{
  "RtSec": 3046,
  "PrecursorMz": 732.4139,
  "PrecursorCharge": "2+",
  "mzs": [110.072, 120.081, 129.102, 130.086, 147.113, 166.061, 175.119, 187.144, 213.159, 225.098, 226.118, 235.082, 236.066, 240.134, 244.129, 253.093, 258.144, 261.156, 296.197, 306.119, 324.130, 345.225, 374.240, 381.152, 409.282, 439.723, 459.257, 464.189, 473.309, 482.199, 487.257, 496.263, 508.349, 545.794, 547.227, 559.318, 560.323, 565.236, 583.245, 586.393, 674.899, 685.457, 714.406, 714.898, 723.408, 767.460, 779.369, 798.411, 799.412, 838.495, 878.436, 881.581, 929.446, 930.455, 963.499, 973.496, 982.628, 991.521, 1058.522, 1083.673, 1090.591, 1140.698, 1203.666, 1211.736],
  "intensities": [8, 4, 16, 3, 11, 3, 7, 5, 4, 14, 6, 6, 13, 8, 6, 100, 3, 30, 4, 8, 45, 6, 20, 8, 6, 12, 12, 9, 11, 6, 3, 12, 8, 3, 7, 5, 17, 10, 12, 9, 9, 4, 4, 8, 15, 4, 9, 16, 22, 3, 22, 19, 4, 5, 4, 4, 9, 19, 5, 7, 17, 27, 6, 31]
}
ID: DHAGTTPVVLVINK
ID confidence: high
Runners-up: nothing close
PTMs: none | Theoretical neutral mass: 1462.8144 Da | Bonds covered: 12 of 13 | Protein match: GTPase Era (era, A1AZ38) | Observed mass: 1462.813 Da | Residues whose order the peaks leave open: P7-V8
Identified fragments: 110.072 is H immonium, 129.102 is y1-H2O+, 130.086 is y1-NH3+, 147.113 is y1+, 213.159 is internal VL, 225.098 is a2+, 235.082 is b2-H2O+, 244.129 is y2-NH3+, 253.093 is b2+, 261.156 is y2+, 296.197 is internal PVV, 306.119 is b3-H2O+, 324.130 is b3+, 374.240 is y3+, 381.152 is b4+, 409.282 is internal PVVL, 439.723 is b9++, 464.189 is b5-H2O+, 473.309 is y4+, 482.199 is b5+, 487.257 is b10-H2O++, 496.263 is b10++, 508.349 is internal PVVLV, 545.794 is b11++, 565.236 is b6-H2O+, 583.245 is b6+, 586.393 is y5+, 674.899 is y13++, 685.457 is y6+, 723.408 is parent-H2O++, 779.369 is b8+, 878.436 is b9+, 881.581 is y8+, 982.628 is y9+, 991.521 is b10+, 1083.673 is y10+, 1090.591 is b11+, 1140.698 is y11+, 1203.666 is b12+, 1211.736 is y12+

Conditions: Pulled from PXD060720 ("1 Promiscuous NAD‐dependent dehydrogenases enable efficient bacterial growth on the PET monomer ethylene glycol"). Species: Paracoccus denitrificans SD1. Sample details: material: cells. Cleavage enzyme: trypsin. Which instrument and fragmentation? Orbitrap Exploris 480 and HCD.